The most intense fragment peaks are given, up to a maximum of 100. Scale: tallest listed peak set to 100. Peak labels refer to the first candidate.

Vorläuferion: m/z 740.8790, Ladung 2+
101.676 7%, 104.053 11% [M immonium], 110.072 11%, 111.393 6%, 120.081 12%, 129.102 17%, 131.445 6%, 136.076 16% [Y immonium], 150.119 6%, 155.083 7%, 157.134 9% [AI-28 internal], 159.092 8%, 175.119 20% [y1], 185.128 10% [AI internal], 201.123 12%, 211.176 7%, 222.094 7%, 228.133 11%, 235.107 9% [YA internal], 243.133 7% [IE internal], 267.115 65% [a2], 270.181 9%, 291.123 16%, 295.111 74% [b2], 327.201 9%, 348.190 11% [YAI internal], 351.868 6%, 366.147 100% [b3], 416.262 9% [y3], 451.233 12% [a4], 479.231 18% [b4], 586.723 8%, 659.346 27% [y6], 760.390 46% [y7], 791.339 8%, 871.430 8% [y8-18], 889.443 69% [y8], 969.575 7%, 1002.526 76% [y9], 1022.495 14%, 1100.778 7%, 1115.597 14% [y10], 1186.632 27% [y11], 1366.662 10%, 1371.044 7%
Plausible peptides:
1. MYAIIETGGEQLR, 0.99
PTMs: none
Mass error: +2.9 ppm
Bonds covered: 8 of 12
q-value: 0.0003
Species: Physcomitrium patens
Neutral mass: 1479.743 Da

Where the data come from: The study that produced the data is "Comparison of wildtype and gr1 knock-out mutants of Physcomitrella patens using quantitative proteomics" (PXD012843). The sample comes from Physcomitrium patens. The sample: material: protonema; treatment: high light; time: 1 h; mixed genotypes: wild type background (plastid roGFP2 sensor line) and gr1 knockout. Digested with trypsin. Instrument: Q Exactive, HCD.